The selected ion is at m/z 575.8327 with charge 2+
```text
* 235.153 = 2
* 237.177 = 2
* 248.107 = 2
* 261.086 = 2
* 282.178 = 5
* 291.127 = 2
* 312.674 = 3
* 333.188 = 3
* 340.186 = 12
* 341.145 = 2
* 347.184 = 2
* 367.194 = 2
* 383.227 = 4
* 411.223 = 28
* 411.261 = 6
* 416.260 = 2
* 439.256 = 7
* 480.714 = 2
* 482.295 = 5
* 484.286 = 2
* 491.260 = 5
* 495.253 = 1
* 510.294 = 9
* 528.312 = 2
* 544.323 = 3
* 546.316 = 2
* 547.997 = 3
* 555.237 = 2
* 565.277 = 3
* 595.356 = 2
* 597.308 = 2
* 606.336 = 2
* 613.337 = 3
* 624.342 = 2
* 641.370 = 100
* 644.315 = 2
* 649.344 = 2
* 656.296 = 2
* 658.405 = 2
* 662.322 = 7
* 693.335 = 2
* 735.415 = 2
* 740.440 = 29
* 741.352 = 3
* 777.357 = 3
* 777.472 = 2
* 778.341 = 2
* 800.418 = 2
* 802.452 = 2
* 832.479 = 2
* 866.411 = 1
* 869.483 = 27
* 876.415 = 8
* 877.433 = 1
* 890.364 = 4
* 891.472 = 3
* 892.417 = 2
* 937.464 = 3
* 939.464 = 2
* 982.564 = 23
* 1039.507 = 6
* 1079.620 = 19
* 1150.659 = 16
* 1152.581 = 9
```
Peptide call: APLEVPQALGR (99%)
Precursor error: +0.2 ppm
Matched intensity: 70%
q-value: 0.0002
Organism: Homo sapiens
Assigned peaks:
b3+: 282.18
y6-NH3++: 312.67
int(PLE): 340.19
a4+: 383.23
b4+: 411.22
y4+: 416.26
int(PLEV): 439.26
a5+: 482.30
b5+: 510.29
y5+: 544.32
y6-NH3+: 624.34
y6+: 641.37
b7+: 735.42
y7+: 740.44
y8+: 869.48
y9+: 982.56
y10+: 1079.62
parent+: 1150.66

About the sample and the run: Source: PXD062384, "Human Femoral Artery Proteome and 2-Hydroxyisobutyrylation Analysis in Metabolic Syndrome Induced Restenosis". The sample was sourced from Homo sapiens. Protein cleavage by trypsin. MS used: timsTOF Pro. Note that fragments of known charge are reported as if singly charged.